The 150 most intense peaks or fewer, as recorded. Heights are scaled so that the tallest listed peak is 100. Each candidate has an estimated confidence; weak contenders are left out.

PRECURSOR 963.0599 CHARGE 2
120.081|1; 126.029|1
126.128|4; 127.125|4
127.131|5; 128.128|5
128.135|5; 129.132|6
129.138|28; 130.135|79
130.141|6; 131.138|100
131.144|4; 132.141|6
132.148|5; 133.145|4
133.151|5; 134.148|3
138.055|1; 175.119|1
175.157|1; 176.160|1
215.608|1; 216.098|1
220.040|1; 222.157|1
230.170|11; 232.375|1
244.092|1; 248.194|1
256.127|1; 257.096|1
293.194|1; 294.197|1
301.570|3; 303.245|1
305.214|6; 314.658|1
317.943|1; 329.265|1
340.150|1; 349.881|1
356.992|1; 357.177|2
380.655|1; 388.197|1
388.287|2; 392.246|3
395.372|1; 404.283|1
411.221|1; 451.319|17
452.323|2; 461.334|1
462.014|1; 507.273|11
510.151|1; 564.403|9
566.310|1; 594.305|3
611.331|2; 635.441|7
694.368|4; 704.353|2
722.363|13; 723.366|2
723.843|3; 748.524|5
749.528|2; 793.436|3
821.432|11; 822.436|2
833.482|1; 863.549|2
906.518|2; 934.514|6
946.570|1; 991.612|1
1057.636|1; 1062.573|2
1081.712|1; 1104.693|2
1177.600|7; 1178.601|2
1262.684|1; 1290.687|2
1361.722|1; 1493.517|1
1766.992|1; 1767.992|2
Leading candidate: (+304.21)-SDSQVIQDIALK(+304.21)
Probability correct: 99%
Mods: a TMTpro tag on the N-terminus and a TMTpro tag on K12; Chemical formula: C72[13C]14H147N17[15N]4O27; Calculated mass: 1924.1126 Da; Matched intensity: 88%; Bond coverage: 11 of 11; Observed mass: 1924.105 Da; Residues whose order the peaks leave open: none
Peak annotations:
* 126.128 = tag reporter
* 127.125 = tag reporter
* 127.131 = tag reporter
* 128.128 = tag reporter
* 128.135 = tag reporter
* 129.132 = tag reporter
* 129.138 = tag reporter
* 130.135 = tag reporter
* 130.141 = tag reporter
* 131.138 = tag reporter
* 131.144 = tag reporter
* 132.141 = tag reporter
* 132.148 = tag reporter
* 133.145 = tag reporter
* 133.151 = tag reporter
* 134.148 = tag reporter
* 216.098 = int. SQ
* 244.092 = int. QD
* 305.214 = cleaved tag
* 357.177 = int. IQD
* 392.246 = b1
* 451.319 = y1
* 452.323 = y1 M+1
* 507.273 = b2
* 564.403 = y2
* 566.310 = a3
* 594.305 = b3
* 635.441 = y3
* 694.368 = a4
* 704.353 = b4-H2O
* 722.363 = b4
* 723.366 = b4 M+1
* 748.524 = y4
* 749.528 = y4 M+1
* 793.436 = a5
* 821.432 = b5
* 822.436 = b5 M+1
* 863.549 = y5
* 906.518 = a6
* 934.514 = b6
* 991.612 = y6
* 1062.573 = b7
* 1104.693 = y7
* 1177.600 = b8
* 1178.601 = b8 M+1
* 1262.684 = a9
* 1290.687 = b9
* 1361.722 = b10

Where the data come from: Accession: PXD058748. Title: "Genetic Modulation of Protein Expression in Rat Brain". Sampled organism(s): Rattus norvegicus. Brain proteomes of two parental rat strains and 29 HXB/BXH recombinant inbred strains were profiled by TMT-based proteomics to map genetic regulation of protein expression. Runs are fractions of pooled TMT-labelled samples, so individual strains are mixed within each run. The sample: material: whole brain. Proteolysis was carried out with trypsin. Tandem mass spectra were obtained on Orbitrap Fusion by means of HCD fragmentation.